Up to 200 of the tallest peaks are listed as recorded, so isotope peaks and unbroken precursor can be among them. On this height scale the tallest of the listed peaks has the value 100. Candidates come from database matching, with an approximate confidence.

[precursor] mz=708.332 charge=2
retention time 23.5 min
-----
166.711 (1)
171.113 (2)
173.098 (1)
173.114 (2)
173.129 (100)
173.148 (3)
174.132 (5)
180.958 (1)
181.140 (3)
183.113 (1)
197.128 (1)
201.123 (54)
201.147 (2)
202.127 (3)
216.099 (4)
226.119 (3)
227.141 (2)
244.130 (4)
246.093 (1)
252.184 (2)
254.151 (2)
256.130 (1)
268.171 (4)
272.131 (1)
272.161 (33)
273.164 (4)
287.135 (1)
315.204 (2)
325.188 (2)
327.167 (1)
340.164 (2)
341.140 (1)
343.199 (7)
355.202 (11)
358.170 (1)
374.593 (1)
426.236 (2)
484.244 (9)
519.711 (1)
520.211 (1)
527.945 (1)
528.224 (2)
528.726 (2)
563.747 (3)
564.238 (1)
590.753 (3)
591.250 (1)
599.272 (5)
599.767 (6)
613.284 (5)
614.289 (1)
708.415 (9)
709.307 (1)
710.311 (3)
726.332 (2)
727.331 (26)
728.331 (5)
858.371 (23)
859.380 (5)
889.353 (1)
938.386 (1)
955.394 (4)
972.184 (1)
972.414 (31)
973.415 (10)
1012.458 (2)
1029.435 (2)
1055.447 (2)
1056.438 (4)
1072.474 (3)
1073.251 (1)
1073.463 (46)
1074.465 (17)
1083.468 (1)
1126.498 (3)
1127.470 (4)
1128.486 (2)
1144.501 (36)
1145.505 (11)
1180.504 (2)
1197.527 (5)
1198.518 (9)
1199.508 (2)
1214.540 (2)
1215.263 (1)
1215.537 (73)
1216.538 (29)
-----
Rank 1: TVAATNMNEESSR(+6)
Estimated confidence: confident, 99%
Modified residues: a heavy SILAC label on R13; Elemental formula: C48[13C]6H92N18O24S; Matched intensity: 90%; Backbone bonds with an ion: 11 of 12; Measured neutral mass: 1414.649 Da; Order not fixed by the main ion series: T1-V2
Ions assigned:
173.129: a2
1215.537: y11
201.123: b2
1073.463: y9
1144.501: y10
272.161: b3
972.414: y8
1216.538: y11 isotope
727.331: y6
858.371: y7
1074.465: y9 isotope
1145.505: y10 isotope
355.202: y3
973.415: y8 isotope
1198.518: y11-NH3
484.244: y4
343.199: b4
613.284: y5
728.331: y6 isotope
174.132: a2 isotope
859.380: y7 isotope
599.272: y11-H2O(2+)
1197.527: y11-H2O
1056.438: y9-NH3
955.394: y8-NH3
1127.470: y10-NH3
268.171: y2
216.099: internal-TN
244.130: internal-AAT
273.164: b3 isotope
181.140: y1
1126.498: y10-H2O
202.127: b2 isotope
563.747: y10-H2O(2+)
710.311: y6-NH3
226.119: internal-AAT-H2O
1055.447: y9-H2O
254.151: b3-H2O
528.726: y9-NH3(2+)
426.236: b5-H2O
325.188: b4-H2O
171.113: internal-VA
315.204: a4
564.238: y10-NH3(2+)
183.113: b2-H2O
358.170: internal-AATN
287.135: internal-ATN
614.289: y5 isotope

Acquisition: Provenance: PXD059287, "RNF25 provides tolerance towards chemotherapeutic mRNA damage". This sample is of Homo sapiens origin. The sample: strain: HAP1; material: cells; dose: 5 µM; time: 4 hours; extract: diGly (ubiquitin remnant) peptide enrichment. The peptides come from proteins digested with trypsin. Spectra were recorded on Q Exactive Plus using HCD fragmentation.